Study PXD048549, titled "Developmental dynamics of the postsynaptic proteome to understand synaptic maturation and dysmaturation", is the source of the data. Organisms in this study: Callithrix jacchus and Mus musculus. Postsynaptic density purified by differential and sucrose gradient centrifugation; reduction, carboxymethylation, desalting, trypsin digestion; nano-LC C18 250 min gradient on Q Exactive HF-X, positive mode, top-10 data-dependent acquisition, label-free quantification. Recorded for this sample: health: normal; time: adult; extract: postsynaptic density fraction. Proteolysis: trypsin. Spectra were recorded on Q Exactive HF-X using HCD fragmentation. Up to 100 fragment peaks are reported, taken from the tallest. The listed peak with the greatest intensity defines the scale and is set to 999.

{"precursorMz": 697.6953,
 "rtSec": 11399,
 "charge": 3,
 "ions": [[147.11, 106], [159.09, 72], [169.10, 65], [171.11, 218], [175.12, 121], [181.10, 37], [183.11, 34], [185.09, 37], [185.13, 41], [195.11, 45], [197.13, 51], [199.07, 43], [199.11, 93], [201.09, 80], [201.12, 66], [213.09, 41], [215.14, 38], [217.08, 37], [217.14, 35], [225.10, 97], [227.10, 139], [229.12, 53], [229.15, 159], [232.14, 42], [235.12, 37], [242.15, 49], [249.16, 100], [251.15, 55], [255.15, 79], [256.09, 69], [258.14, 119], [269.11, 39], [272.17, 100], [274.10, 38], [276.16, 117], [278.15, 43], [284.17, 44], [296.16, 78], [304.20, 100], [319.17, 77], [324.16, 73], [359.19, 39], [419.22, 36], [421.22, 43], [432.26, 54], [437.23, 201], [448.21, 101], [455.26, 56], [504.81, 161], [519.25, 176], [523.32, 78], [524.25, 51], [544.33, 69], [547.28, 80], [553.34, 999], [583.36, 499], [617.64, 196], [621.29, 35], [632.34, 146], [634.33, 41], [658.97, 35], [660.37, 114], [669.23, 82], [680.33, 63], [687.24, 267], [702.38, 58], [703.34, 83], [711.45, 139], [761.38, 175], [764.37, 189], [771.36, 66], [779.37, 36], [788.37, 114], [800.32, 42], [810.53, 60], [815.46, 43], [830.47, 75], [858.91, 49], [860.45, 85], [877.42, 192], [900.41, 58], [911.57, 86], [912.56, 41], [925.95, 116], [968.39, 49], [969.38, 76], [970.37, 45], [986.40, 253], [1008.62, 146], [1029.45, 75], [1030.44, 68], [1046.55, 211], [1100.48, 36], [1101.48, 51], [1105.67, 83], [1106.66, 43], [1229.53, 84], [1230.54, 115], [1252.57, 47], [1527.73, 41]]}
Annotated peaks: 175.12 [y1 +R], 272.17 [y2 +P], 583.36 [y5 +PLT], 711.45 [y6 +K], 911.57 [y8 +TV], 1008.62 [y9 +P], 504.81 [y9++], 1105.67 [y10 +P], 553.34 [y10++], 437.23 [b3 +WLH], 524.25 [b4 +S], 986.40 [b8], 255.15 [y2-NH3], 544.33 [y10-H2O++], 419.22 [b3-H2O], 968.39 [b8-H2O], 278.15 [int PPT-H2O], 296.16 [int PPT], 523.32 [int PPTVK], 159.09 [immonium W]
Leading candidate: WLHSMTDDPPTVKPLTPR
ID confidence: 0.99
Theoretical neutral mass: 2090.0619 Da | Precursor error: +1.0 ppm | Backbone bonds with an ion: 9 of 17 | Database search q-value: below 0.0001 | Observed mass: 2090.064 Da